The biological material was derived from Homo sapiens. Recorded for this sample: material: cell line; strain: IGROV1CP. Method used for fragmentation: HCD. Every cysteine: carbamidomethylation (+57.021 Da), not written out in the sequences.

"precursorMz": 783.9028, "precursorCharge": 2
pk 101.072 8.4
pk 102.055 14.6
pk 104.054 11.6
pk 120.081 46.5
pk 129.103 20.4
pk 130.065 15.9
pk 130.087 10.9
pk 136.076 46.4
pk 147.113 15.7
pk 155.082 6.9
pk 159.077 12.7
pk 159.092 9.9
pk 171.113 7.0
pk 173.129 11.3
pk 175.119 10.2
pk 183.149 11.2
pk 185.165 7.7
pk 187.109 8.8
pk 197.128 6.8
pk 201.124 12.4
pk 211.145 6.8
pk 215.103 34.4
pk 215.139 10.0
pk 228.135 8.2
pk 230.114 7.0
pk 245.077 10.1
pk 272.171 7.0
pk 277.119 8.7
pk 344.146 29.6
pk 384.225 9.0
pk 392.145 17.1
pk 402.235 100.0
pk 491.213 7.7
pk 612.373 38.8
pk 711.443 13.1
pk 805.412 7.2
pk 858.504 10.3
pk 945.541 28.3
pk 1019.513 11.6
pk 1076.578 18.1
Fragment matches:
  147.113 y1
  402.235 y4
  612.373 y6
  711.443 y7
  858.504 y8
  945.541 y9
  1076.578 y10
  215.103 b2
  344.146 b3
  491.213 b4
  129.103 y1-H2O
  130.087 y1-NH3
  384.225 y4-H2O
  187.109 a2
  155.082 PG internal
  159.077 GT internal
  183.149 PI-CO internal
  197.128 VP internal
  211.145 PI internal
  245.077 DE internal
  277.119 EF internal
  392.145 DEF internal
  102.055 imm(E)
  104.054 imm(M)
  120.081 imm(F)
Suggested sequence: VDEFMSFVPIPGTK
Conf.: confident, 99%
PTMs: none; Formula: C73H111N15O21S; Calculated monoisotopic mass: 1565.7800 Da; Error: +7.1 ppm; Share of listed intensity explained: 73%; Cleavages seen: 9 of 13